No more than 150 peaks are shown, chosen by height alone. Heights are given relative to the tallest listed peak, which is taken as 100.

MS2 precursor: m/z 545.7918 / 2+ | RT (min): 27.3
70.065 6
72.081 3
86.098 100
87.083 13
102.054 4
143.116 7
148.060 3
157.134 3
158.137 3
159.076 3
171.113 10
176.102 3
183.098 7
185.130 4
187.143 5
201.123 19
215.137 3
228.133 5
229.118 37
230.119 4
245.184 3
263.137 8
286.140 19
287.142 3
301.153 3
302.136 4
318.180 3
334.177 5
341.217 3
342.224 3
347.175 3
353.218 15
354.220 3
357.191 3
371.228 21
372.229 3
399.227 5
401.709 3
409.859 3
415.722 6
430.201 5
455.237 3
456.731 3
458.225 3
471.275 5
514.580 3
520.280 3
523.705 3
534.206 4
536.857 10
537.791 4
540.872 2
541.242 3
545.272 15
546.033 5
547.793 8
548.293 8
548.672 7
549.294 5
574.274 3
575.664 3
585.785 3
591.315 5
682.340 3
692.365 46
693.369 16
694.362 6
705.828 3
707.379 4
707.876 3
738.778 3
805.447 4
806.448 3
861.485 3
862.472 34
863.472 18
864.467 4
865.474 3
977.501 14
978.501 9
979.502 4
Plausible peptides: {"IDGITAEIMK": 0.99}
Modified residues: none | Formula: C47H83N11O16S | Precursor error: -4.5 ppm | Bond coverage: 6 of 9 | Measured neutral mass: 1089.569 Da
Annotated peaks:
  86.098 imm. L/I
  102.054 imm. E
  143.116 internal GI-CO
  171.113 internal GI
  187.143 internal IT-CO
  201.123 a_2
  215.137 internal IT
  229.118 b_2
  230.119 b_2 iso1
  286.140 b_3
  287.142 b_3 iso1
  302.136 internal TAE
  371.228 a_4
  372.229 a_4 iso1
  399.227 b_4
  520.280 y_4
  591.315 y_5
  682.340 b_7-H2O
  692.365 y_6
  693.369 y_6 iso1
  805.447 y_7
  806.448 y_7 iso1
  862.472 y_8
  863.472 y_8 iso1
  977.501 y_9
  978.501 y_9 iso1
  979.502 y_9 iso2

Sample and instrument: The sample was prepared from Methylotuvimicrobium alcaliphilum 20Z. Sample details: material: cells; medium: Pi medium with methane. Enzymatic digestion was performed using trypsin. Spectra were acquired on 6550 iFunnel Q-TOF LC/MS.